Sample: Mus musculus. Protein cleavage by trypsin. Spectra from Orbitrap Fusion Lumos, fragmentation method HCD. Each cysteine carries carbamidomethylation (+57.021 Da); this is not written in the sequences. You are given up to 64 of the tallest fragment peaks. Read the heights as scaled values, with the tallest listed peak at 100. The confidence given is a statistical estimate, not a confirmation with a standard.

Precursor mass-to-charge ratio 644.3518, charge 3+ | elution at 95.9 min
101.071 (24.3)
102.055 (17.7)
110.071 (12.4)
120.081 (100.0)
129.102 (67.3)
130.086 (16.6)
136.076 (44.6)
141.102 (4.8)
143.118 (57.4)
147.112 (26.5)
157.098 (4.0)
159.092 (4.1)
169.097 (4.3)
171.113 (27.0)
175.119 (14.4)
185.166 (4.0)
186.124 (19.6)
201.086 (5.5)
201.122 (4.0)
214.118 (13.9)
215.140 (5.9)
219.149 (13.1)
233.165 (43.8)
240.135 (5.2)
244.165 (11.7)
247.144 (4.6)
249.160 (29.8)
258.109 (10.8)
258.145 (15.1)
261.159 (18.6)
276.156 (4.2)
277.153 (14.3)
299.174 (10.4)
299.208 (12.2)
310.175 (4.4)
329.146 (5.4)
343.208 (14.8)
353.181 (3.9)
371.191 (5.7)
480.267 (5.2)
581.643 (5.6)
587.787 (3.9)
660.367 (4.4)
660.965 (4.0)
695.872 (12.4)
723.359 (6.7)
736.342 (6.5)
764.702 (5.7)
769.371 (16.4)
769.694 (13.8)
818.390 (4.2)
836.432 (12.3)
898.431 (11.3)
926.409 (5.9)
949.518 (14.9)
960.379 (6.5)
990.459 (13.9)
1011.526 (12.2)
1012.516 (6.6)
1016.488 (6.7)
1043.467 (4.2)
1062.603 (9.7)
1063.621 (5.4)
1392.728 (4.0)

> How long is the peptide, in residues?
17 residues in total.

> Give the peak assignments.
175.119 -> y1 +R | 343.208 -> y3 +PA | 480.267 -> y4 +H | 723.359 -> y6 +EN | 836.432 -> y7 +L | 949.518 -> y8 +L | 1062.603 -> y9 +L | 695.872 -> y12(2+) +AEQ | 171.113 -> b2 +AV | 299.174 -> b3 +Q | 143.118 -> a2 | 329.146 -> int. AEQ | 353.181 -> int. QEI-18 | 371.191 -> int. QEI | 101.071 -> Q immonium | 102.055 -> E immonium | 110.071 -> H immonium

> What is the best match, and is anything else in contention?
AVQEIAEQLLLENHPAR
How sure: almost certain
Also possible: nothing close